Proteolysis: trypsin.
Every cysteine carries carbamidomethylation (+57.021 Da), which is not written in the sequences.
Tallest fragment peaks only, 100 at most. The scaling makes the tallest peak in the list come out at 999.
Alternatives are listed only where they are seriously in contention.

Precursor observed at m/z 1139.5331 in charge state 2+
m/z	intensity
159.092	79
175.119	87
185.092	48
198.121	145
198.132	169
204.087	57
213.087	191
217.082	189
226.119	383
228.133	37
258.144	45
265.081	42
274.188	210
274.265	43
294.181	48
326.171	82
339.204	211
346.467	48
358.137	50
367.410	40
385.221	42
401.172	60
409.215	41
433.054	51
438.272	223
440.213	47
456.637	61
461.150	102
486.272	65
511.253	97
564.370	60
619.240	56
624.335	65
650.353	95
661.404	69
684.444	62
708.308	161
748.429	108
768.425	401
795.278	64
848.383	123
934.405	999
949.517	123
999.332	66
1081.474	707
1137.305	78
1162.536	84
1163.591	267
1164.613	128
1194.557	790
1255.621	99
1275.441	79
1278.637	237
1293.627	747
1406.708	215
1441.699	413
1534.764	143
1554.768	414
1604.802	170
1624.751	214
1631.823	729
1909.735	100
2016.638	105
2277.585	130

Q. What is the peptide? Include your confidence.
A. SEEDWPQIVIFPEGTCTNR
Confidence: probable, 90%

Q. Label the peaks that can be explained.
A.
159.09,immonium W
175.12,y1
217.08,b2
226.12,internal PQ
339.20,internal PQI
438.27,internal PQIV
461.15,b4
708.31,y6
934.41,y8
1081.47,y9
1194.56,y10
1293.63,y11
1406.71,y12
1441.70,b12
1534.76,y13
1631.82,y14

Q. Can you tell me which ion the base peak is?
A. m/z: 934.405 | Ion: y8 | Description: the last 8 residues (PEGTCTNR), charge 1+

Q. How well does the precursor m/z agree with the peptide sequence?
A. A theoretical m/z of 1139.5259 puts the error at +6.3 ppm.